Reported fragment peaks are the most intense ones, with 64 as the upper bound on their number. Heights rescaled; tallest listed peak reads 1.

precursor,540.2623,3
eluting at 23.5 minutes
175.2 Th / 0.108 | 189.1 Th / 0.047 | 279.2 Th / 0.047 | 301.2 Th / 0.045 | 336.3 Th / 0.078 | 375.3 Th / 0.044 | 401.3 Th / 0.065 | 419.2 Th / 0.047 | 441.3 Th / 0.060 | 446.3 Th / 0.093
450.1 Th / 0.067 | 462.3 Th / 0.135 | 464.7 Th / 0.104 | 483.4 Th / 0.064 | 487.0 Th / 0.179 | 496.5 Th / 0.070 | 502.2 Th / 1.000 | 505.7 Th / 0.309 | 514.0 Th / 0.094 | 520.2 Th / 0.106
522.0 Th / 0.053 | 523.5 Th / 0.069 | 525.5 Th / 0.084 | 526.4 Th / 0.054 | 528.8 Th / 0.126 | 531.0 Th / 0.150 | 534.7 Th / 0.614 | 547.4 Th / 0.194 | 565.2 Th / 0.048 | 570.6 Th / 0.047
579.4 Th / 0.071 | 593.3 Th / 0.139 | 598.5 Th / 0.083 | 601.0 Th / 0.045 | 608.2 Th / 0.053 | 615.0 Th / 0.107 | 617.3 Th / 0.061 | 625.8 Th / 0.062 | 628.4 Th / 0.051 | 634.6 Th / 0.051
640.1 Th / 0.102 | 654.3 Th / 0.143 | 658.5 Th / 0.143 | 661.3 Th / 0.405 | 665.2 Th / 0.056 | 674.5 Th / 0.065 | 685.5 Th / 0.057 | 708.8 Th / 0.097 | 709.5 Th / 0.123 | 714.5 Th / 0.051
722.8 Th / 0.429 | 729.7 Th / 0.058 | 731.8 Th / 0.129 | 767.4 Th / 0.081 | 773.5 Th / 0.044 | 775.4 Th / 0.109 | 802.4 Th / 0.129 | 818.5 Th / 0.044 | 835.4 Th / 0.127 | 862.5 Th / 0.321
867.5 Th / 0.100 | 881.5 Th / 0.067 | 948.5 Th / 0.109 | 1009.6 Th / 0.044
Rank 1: DRRNELNQMASER
Probability: 99%
Also possible: none
Mods: none
Chemical formula: C62H107N25O24S
Calculated mass: 1617.7642 Da
Bond coverage: 9 of 12
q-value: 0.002
Identified fragments: 175.2: y1 | 462.3: y4 | 593.3: y5 | 835.4: y7 | 948.5: y8 | 674.5: y11^2 | 502.2: y12^3 | 336.3: b5^2 | 514.0: b8^2 | 579.4: b9^2 | 615.0: b10^2 | 658.5: b11^2 | 722.8: b12^2 | 654.3: b5-NH3 | 767.4: b6-NH3 | 881.5: b7-NH3

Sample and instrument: Recorded for this sample: run type: fraction series; organism: Candidatus Nanohaloarchaeum antarcticus with Halorubrum lacusprofundi (enrichment co-culture); material: cells (whole cell protein extract); extract: SDS-PAGE gel slice, in-gel trypsin digest; fraction: gel slice 52-95 kDa. Proteolytic enzyme: trypsin. Acquired on Orbitrap Fusion Lumos. Fragment masses are of low resolution, good to about 0.5 m/z.